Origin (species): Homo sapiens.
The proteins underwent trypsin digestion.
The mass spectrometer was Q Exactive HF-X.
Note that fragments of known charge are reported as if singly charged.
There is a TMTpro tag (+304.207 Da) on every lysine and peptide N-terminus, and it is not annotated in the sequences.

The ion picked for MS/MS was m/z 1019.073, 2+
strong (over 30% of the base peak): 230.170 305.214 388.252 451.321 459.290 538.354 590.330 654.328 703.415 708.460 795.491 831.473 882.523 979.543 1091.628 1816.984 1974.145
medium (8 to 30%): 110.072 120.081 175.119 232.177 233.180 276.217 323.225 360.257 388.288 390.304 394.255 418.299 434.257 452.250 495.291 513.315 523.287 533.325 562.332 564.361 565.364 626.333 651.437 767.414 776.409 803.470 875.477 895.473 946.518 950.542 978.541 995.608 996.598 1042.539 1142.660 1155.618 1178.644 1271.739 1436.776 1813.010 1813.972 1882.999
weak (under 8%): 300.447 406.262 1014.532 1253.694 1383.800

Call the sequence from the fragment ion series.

The 2+ precursor at m/z 1019.073 corresponds to a neutral mass of 2036.131 Da.

Reading the y ions from the C-terminus, with water plus a proton (19.018) as the start:
y1 451.321: +432.303 = K(+304.21)
y2 538.354: +87.033 = S
y3 651.437: +113.083 = L/I
y4 708.460: +57.023 = G
y5 795.491: +87.031 = S
y6 882.523: +87.032 = S
y7 995.608: +113.085 = L/I
From the last y ion up to MH+: 1041.53 = a gap, not read here

Starting from a proton (1.007), the b series reads from the N-terminus:
b1 452.250: +451.243 = M(+15.99) with the terminal +304.21
b2 523.287: +71.037 = A
b3 654.328: +131.041 = M
b4 767.414: +113.086 = L/I
b5 895.473: +128.059 = Q
b6 1042.539: +147.066 = F
b7 1155.618: +113.079 = L/I

Peptide match M(ox)AMLQFISSGLSK; calc. mass 2036.130 Da. Telling L from I takes more than these masses.

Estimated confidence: 0.99
Matched peaks:
mz,ion
451.321,y1
538.354,y2
651.437,y3
708.460,y4
795.491,y5
882.523,y6
995.608,y7
452.250,b1
523.287,b2
654.328,b3
767.414,b4
895.473,b5
1042.539,b6
1155.618,b7
459.290,b2-64
590.330,b3-64
703.415,b4-64
831.473,b5-64
978.541,b6-64
1091.628,b7-64
495.291,a2
626.333,a3
120.081,Imm-F
305.214,cleaved tag